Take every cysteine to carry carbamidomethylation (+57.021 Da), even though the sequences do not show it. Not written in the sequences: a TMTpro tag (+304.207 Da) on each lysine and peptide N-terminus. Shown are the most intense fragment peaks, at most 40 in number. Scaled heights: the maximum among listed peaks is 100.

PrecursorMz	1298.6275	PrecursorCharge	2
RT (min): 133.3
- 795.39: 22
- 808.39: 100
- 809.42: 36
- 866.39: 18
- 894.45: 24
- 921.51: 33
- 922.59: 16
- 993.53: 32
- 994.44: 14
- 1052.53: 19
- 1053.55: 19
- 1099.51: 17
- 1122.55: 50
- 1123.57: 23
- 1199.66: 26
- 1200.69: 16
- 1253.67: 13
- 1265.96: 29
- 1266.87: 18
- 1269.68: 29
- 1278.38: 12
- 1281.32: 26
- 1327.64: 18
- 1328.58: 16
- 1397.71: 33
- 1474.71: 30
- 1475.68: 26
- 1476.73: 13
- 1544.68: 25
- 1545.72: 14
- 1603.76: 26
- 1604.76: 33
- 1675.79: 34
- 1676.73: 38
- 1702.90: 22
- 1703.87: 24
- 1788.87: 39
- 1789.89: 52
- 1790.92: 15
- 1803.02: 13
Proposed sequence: DNTCVVEFQFMLPTSHPNR - 99%
PTMs: only the fixed ones | Chemical formula: C107[13C]7H175N29[15N]2O34S2 | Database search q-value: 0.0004 | Species: Homo sapiens | Measured neutral mass: 2595.240 Da
Annotation:
y7 808.39
y8 921.51
y9 1052.53
y10 1199.66
y11 1327.64
y12 1474.71
y13 1603.76
y14 1702.90
b4 795.39
b5 894.45
b6 993.53
b7 1122.55
b8 1269.68
b9 1397.71
b10 1544.68
b11 1675.79
b12 1788.87
a5 866.39
y7 M+1 809.42
y8 M+1 922.59
b6 M+1 994.44
b7 M+1 1123.57
y10 M+1 1200.69
y11 M+1 1328.58
y12 M+1 1475.68
b10 M+1 1545.72
b11 M+1 1676.73
y14 M+1 1703.87
b12 M+1 1789.89

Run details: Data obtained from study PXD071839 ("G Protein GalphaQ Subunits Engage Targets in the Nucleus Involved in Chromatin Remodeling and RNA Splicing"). Organism: Homo sapiens. Experimental condition: strain: HEK293A; material: cells; extract: streptavidin pulldown of biotinylated proteins; multiplexed conditions: Galphaq(Q209L)-TurboID, Galphaq(wild type)-TurboID, TurboID-CaaX control. Enzyme used for proteolysis: trypsin. Peptides were fragmented with CID and the spectra were recorded on Orbitrap Fusion. Fragment tolerance: 0.5 m/z.